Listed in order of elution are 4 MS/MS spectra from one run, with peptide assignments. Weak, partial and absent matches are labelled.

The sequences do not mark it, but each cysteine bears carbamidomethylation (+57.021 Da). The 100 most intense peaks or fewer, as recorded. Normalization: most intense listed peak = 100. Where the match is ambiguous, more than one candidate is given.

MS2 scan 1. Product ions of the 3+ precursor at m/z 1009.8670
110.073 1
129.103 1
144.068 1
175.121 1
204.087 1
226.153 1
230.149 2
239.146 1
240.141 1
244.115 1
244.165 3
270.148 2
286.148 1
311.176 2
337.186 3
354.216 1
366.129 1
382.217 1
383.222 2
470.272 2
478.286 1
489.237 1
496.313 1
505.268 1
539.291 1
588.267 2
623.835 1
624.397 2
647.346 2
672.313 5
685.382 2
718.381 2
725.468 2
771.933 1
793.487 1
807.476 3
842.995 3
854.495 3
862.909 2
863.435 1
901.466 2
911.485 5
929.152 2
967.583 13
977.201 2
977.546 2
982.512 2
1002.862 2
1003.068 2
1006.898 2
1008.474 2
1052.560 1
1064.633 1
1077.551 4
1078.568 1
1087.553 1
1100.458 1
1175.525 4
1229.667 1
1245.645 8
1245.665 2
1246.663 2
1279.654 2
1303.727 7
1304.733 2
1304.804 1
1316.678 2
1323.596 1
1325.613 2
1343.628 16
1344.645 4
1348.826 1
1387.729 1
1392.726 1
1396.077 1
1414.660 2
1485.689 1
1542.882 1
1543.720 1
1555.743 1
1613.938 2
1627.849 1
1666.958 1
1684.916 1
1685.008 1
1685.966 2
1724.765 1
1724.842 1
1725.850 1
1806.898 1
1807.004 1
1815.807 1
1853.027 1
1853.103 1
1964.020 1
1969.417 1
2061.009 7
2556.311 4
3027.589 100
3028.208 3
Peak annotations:
244.165	y2
685.382	y6
911.485	y8
1175.525	y10
588.267	y10++
1343.628	y12
672.313	y12++
1414.660	y13
1485.689	y14
1724.842	y17
862.909	y17++
2061.009	y21
1087.553	y22++
2556.311	y26
929.152	y28+++
854.495	b8
967.583	b9
1064.633	b10
1542.882	b16
771.933	b16++
1613.938	b17
807.476	b17++
842.995	b18++
1853.027	b20
1279.654	b26++
1392.726	b28++
129.103	y1-H2O
226.153	y2-H2O
1077.551	y10-H3PO4
539.291	y10-H3PO4++
1245.645	y12-H3PO4
1325.613	y12-H2O
1316.678	y13-H3PO4
1387.729	y14-H3PO4
1229.667	y26-H3PO4++
1666.958	b18-H2O
977.201	p-H3PO4+++
3027.589	p
337.186	internal-PPAA
496.313	internal-PATLL
1725.850	y17 isotope
Matches:
  LETKPATLLPPAAPAAAAPAPS(ph)PESKPEPK: probable
Monoisotopic mass: 3026.5730 Da

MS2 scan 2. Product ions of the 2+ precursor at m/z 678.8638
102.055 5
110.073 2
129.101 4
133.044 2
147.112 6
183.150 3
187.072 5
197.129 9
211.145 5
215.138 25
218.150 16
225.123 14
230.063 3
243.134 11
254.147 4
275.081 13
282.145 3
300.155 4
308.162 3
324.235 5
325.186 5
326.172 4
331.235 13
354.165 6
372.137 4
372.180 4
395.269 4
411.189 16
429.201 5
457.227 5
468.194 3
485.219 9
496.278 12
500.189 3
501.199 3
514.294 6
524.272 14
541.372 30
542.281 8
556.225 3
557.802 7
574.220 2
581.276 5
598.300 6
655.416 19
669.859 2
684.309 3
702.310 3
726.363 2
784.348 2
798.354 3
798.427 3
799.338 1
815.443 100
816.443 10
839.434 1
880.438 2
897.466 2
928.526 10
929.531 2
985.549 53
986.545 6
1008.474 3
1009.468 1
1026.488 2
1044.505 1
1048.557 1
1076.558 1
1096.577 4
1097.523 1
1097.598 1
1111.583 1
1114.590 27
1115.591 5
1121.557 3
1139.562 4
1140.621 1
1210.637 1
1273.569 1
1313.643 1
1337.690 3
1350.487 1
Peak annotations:
147.112	y1
218.150	y2
331.235	y3
541.372	y5
655.416	y6
815.443	y7
928.526	y8
985.549	y9
1114.590	y10
557.802	y10++
243.134	b2
372.180	b3
429.201	b4
542.281	b5
702.310	b6
1026.488	b9
1139.562	b10
1210.637	b11
129.101	y1-H2O
798.427	y7-NH3
1096.577	y10-H2O
225.123	b2-H2O
354.165	b3-H2O
411.189	b4-H2O
524.272	b5-H2O
684.309	b6-H2O
798.354	b7-H2O
799.338	b7-NH3
1008.474	b9-H2O
1121.557	b10-H2O
102.055	a1
215.138	a2
1111.583	a10
669.859	p-H2O++
183.150	internal-PI-CO
187.072	internal-EG
211.145	internal-PI
275.081	internal-CN
282.145	internal-LEG-H2O
300.155	internal-LEG
325.186	internal-NPI
485.219	internal-ICNP
133.044	Imm-C(cam)
816.443	y7 isotope
929.531	y8 isotope
986.545	y9 isotope
1009.468	b9-H2O isotope
1115.591	y10 isotope
Matches:
  ELEGICNPIIAK: uncertain
  ELEGLCNPIIAK: uncertain

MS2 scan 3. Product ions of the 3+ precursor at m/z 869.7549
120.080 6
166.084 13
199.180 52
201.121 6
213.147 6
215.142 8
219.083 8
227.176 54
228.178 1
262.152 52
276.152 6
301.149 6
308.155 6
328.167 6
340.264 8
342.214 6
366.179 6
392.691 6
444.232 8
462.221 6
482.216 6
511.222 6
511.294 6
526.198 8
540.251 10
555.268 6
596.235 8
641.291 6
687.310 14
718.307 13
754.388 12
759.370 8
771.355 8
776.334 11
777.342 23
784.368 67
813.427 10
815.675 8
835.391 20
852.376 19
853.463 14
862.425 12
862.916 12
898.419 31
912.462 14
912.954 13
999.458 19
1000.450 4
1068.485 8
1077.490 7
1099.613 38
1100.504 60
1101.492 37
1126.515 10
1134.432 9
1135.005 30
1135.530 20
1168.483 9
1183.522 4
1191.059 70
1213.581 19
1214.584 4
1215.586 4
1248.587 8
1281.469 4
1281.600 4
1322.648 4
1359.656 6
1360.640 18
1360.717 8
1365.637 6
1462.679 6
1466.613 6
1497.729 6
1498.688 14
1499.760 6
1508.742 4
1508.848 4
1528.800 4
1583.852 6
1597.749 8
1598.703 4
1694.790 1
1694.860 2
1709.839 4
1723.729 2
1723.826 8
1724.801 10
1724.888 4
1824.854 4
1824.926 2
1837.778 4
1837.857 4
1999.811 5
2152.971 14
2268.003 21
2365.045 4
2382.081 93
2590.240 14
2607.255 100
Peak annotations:
262.152	y2
540.251	y4
687.310	y5
784.368	y6
392.691	y6++
898.419	y7
999.458	y8
1100.504	y9
1213.581	y10
1360.640	y11
1497.729	y12
1723.826	y14
862.425	y14++
1837.857	y15
2152.971	y18
2268.003	y19
1191.059	y20++
227.176	b2
340.264	b3
754.388	b13++
1709.839	b15
912.462	b16++
1068.485	y18-NH3++
199.180	a2
2607.255	p
215.142	internal-LT
120.080	Imm-F
228.178	b2 isotope
1214.584	y10 isotope
1215.586	y10 2nd isotope
Matches:
  IIIDSNNNPEHFLTTNPFYDSR: secure
Monoisotopic mass: 2606.2401 Da

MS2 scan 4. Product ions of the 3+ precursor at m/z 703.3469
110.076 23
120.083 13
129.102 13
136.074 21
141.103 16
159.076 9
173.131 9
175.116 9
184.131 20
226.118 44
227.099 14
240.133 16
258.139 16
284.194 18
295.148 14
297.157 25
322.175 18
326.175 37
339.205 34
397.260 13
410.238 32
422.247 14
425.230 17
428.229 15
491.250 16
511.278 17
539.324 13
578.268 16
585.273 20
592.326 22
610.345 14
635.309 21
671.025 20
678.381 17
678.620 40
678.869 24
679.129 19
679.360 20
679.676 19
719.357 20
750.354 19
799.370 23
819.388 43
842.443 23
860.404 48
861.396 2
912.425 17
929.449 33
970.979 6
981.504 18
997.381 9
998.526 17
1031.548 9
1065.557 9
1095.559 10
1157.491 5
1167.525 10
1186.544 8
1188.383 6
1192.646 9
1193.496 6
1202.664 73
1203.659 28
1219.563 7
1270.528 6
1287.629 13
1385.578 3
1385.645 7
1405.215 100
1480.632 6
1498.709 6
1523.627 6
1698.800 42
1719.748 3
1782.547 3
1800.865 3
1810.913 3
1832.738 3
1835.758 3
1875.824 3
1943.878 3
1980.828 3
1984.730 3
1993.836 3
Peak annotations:
491.250	y4
578.268	y5
635.309	y6
860.404	y8
1385.578	y12
799.370	y14++
1698.800	y15
297.157	b3
410.238	b4
511.278	b5
610.345	b6
129.102	y1-H2O
258.139	y2-H2O
929.449	y9-H3PO4
1186.544	y11-H3PO4
1287.629	y12-H3PO4
1480.632	y13-H2O
1943.878	b18-H2O
141.103	a2
Matches:
  APQITVITEKS(ph)PQGSSQEK: secure
Monoisotopic mass: 2107.0198 Da

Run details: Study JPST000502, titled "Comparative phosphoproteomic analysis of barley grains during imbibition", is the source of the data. Sample conditions: organism: Hordeum vulgare; strain: Golden Promise; material: embryo; extract: phosphopeptide enrichment (HAMMOC, titania). The proteins underwent trypsin digestion. The instrument was TripleTOF 5600.